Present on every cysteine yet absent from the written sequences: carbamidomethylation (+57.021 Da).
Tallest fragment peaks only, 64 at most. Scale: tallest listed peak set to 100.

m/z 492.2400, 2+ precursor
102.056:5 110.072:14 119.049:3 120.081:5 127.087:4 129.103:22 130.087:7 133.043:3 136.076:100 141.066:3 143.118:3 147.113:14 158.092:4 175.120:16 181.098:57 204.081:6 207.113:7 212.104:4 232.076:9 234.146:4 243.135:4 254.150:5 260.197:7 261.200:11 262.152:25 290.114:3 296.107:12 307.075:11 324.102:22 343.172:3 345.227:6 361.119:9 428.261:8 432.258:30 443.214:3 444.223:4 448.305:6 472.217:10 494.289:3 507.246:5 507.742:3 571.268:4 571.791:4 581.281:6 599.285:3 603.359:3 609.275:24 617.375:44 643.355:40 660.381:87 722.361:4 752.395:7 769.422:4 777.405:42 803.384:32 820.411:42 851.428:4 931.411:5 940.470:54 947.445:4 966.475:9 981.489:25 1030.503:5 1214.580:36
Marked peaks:
175.12: y1 +R
345.23: y3 +GL
432.26: y4 +S
603.36: y5 +K[Carbamyl]
660.38: y6 +G
820.41: y7 +C
324.10: b2 +YC
158.09: y1-NH3
643.36: y6-NH3
803.38: y7-NH3
296.11: a2
133.04: imm(C(cam))
136.08: imm(Y)
Interpretation: YCGK[Carbamyl]SGLR
Probability correct: 90%
Modifications: carbamylation on K4
Elemental formula: C40H66N14O13S
Monoisotopic mass: 982.4654 Da

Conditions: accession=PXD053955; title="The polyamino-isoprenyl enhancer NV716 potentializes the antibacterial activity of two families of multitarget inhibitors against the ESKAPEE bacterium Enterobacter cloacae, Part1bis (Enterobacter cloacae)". The analysed material came from Enterobacter cloacae. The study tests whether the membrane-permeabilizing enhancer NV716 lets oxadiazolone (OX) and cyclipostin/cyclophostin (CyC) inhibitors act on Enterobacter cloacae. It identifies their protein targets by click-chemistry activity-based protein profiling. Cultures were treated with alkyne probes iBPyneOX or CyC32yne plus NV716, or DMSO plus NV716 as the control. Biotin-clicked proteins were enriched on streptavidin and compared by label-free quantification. Recorded for this sample: strain: ATCC 23355; material: cell lysate; extract: streptavidin enrichment of click-labelled proteins. The peptides come from proteins digested with trypsin. Note that the instrument was Q Exactive Plus. The software merged each recognised isotope cluster into one peak at charge 1.